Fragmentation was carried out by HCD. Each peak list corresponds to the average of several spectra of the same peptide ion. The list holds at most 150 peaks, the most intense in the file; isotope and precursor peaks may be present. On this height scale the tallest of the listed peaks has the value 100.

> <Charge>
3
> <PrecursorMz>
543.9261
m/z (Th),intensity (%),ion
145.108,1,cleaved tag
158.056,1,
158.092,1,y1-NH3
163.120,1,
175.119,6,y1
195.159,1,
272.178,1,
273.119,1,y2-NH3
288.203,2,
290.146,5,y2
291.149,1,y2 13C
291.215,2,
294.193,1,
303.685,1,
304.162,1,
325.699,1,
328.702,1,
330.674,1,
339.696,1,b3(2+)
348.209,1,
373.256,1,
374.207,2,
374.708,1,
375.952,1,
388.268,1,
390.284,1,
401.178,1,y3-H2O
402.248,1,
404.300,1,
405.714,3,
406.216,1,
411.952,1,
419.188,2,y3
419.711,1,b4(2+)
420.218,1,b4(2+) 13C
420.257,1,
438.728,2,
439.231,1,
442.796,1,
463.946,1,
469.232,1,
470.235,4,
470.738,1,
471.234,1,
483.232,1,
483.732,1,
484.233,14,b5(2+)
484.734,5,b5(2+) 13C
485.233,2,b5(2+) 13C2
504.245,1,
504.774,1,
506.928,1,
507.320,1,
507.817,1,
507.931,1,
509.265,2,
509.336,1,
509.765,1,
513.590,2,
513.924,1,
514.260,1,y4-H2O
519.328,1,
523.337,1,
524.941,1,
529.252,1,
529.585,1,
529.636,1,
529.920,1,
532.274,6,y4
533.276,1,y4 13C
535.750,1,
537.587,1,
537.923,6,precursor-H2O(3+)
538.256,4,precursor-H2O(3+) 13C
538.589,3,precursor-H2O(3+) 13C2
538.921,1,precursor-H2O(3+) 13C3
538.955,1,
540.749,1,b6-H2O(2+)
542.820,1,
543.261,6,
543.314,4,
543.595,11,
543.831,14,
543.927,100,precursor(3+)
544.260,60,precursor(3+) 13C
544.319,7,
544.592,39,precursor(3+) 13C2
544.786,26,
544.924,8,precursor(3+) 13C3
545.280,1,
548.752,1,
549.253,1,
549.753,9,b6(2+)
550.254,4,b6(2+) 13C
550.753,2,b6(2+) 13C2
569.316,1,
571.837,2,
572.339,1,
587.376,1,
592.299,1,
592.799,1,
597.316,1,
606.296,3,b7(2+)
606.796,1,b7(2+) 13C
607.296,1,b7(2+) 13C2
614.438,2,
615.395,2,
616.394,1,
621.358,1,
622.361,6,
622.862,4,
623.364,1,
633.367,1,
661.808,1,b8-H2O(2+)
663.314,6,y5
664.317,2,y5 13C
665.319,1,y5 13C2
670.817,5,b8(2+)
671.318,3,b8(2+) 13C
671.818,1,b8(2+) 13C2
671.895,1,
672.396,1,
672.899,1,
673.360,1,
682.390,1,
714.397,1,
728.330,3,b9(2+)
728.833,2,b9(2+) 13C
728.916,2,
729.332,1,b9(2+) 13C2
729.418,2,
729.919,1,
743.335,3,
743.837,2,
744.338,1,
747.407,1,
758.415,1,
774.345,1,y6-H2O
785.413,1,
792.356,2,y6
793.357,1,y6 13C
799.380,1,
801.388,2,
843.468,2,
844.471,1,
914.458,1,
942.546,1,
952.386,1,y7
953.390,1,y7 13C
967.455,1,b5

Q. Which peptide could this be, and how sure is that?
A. (+144.10)-K(+144.10)TC(+57.02)C(+57.02)EMLEDR
P(correct): 99%

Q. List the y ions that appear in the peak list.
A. y1, y2, y3, y4, y5, y6 and y7.